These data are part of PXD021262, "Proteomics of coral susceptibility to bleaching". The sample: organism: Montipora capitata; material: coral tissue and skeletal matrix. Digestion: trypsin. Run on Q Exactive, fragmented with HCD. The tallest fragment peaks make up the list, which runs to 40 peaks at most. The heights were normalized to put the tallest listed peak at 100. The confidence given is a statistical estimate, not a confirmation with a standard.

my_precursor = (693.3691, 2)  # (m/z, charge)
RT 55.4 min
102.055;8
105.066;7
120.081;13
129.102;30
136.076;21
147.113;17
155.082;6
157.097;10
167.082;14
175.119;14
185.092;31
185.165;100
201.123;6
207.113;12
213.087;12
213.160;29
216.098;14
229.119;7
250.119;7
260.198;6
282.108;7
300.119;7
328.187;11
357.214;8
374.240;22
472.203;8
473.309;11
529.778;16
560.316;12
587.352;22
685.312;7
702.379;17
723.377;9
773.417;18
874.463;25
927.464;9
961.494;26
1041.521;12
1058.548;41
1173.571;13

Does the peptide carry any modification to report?
No reportable modification.

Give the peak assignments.
147.113 → y1 +K
260.198 → y2 +L
374.240 → y3 +N
473.309 → y4 +V
587.352 → y5 +N
702.379 → y6 +D
773.417 → y7 +A
874.463 → y8 +T
961.494 → y9 +S
1058.548 → y10 +P
529.778 → y10^2+
1173.571 → y11 +D
213.160 → b2 +VI
328.187 → b3 +D
129.102 → y1-H2O
357.214 → y3-NH3
1041.521 → y10-NH3
185.165 → a2
157.097 → internal PS-CO
167.082 → internal PS-H2O
185.092 → internal PS
201.123 → internal ID-CO
213.087 → internal DP
229.119 → internal ID
282.108 → internal DPS-H2O
300.119 → internal DPS
472.203 → internal PSTAD

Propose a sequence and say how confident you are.
VIDPSTADNVNLK
Probability correct: 0.99

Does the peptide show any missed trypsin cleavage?
No missed cleavages.

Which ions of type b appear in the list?
b2 and b3.

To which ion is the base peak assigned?
The ion a2 accounts for m/z 185.165: the first 2 residues (VI), charge 1+, minus CO.